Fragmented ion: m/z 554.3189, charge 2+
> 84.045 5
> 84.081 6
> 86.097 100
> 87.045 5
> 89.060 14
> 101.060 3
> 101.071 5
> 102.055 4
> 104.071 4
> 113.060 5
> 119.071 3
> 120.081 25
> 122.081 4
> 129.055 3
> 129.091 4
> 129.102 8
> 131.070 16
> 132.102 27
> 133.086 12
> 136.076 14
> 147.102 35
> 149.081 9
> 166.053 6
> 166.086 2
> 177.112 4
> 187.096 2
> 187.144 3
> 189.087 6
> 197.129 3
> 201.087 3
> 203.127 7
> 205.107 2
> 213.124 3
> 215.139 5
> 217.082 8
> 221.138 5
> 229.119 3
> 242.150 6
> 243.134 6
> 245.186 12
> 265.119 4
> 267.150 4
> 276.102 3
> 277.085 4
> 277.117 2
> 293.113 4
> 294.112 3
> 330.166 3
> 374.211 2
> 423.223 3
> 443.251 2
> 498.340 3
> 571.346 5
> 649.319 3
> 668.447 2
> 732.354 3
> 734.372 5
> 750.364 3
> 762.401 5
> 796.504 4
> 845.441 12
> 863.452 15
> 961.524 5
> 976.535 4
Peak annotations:
| m/z | ion |
|---|---|
| 132.102 | y1 +L |
| 245.186 | y2 +L |
| 293.113 | b2 +YE |
| 649.319 | b5 +KID |
| 762.401 | b6 +L |
| 863.452 | b7 +T |
| 976.535 | b8 +L |
| 845.441 | b7-H2O |
| 423.223 | b7-H2O^2 |
| 265.119 | a2 |
| 187.144 | int. LT-CO |
| 197.129 | int. LT-H2O |
| 215.139 | int. LT |
| 229.119 | int. ID |
| 330.166 | int. DLT |
| 443.251 | int. IDLT |
| 84.045 | immonium E-H2O |
| 84.081 | immonium K-NH3 |
| 86.097 | immonium L/I |
| 102.055 | immonium E |
| 136.076 | immonium Y |
Peptide call: YEKIDLTLL [0.99]
Mods: none | Elemental formula: C52H86N10O16 | Precursor mass error: +0.8 ppm | Cleavages seen: 5 of 8 | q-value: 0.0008 | From protein: Pre-mRNA-processing-splicing factor 8 (PRPF8, Q6P2Q9) | Species: Homo sapiens | Measured neutral mass: 1106.623 Da | Stretches of unproven order: Y1-E2, K3-D5

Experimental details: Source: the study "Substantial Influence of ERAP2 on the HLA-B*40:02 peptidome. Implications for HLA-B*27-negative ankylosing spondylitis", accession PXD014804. Source organism: Homo sapiens. Recorded for this sample: strain: HMy2.C1R transfected with HLA-B*40:02; material: B lymphoblastoid cells; extract: HLA class I-bound peptides (W6/32 immunoaffinity, acid elution). The analysis was done without digesting the sample with a protease. Instrument used: Q Exactive. Fragmentation used: HCD.